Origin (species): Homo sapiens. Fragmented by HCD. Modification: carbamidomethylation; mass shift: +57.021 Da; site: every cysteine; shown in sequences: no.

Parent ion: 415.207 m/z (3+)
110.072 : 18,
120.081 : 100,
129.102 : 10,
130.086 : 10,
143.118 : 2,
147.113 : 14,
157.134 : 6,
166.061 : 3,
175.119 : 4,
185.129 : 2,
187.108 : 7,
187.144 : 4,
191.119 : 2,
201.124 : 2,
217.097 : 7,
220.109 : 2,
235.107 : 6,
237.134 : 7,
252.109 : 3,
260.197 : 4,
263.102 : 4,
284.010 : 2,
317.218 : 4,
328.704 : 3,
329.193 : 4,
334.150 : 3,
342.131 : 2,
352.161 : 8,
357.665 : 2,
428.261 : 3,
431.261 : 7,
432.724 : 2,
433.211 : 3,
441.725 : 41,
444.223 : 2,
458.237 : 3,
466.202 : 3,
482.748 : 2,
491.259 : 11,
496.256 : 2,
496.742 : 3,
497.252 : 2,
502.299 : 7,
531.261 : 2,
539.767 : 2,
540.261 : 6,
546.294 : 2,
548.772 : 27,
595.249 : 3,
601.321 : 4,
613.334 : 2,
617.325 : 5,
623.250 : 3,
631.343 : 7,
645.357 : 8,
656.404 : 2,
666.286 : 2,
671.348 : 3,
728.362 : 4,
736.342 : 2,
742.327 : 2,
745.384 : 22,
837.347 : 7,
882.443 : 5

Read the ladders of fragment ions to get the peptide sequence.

The precursor at m/z 415.207 with charge 3+ has a neutral mass of 1242.599 Da.

y series, reading in from the C-terminus, initial value water plus a proton (19.018):
y1 147.113: +128.095 = K
y2 260.197: +113.084 = L/I
y3 317.218: +57.021 = G
y4 431.261: +114.043 = N
y5 502.299: +71.038 = A
y6 631.343: +129.044 = E
y7 745.384: +114.041 = N
y8 882.443: +137.059 = H
What remains between the final y ion and the whole peptide (MH+)? 361.16 = unidentified residues

From these steps alone: {361.16}HNEANGLK. L is written for L/I.

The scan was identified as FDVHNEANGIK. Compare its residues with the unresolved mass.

The gap of 361.16 is FDV, calculated 361.164.
The peptide's calculated mass is 1242.599 Da.

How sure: firm, 99%
What each peak is: y_1 at 147.11; y_2 at 260.20; y_3 at 317.22; y_4 at 431.26; y_5 at 502.30; y_6 at 631.34; y_7 at 745.38; y_8 at 882.44; y_8++ at 441.73; y_9++ at 491.26; y_10++ at 548.77; b_2 at 263.10; y_1-H2O at 129.10; y_1-NH3 at 130.09; y_6-H2O at 613.33; y_7-NH3 at 728.36; y_8-H2O++ at 432.72; y_8-NH3++ at 433.21; y_9-NH3++ at 482.75; y_10-H2O++ at 539.77; y_10-NH3++ at 540.26; a_2 at 235.11; int VH at 237.13; int HN at 252.11; int DVH at 352.16; int DVHN at 466.20; H immonium at 110.07; F immonium at 120.08